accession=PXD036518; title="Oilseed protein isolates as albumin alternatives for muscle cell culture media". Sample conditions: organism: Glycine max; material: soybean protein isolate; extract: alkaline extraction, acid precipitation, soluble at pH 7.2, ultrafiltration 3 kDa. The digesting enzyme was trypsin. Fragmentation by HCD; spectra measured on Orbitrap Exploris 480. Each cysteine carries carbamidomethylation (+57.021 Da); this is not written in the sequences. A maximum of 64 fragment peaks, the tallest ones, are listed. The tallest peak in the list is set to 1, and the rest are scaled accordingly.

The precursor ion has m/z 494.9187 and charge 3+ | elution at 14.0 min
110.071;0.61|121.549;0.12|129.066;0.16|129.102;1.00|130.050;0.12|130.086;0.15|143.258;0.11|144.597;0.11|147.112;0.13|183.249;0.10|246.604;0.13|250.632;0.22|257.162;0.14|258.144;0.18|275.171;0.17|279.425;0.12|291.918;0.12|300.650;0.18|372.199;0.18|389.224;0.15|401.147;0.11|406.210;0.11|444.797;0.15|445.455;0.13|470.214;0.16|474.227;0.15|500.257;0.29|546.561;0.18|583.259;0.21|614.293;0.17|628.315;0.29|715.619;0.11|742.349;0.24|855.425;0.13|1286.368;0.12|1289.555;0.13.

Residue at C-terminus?
Lysine, K.

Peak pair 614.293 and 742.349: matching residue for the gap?
It works out to 128.056, which fits glutamine (Q) (residue mass 128.059).

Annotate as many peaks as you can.
147.112,y1
275.171,y2
614.293,y5
742.349,y6
855.425,y7
372.199,b3
500.257,b4
250.632,b4++
628.315,b5
129.102,y1-H2O
130.086,y1-NH3
257.162,y2-H2O
258.144,y2-NH3
110.071,imm H

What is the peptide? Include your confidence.
  RSQQQLQDSHQK (0.99)

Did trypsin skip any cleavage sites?
The chain stayed uncut after R1, which makes 1.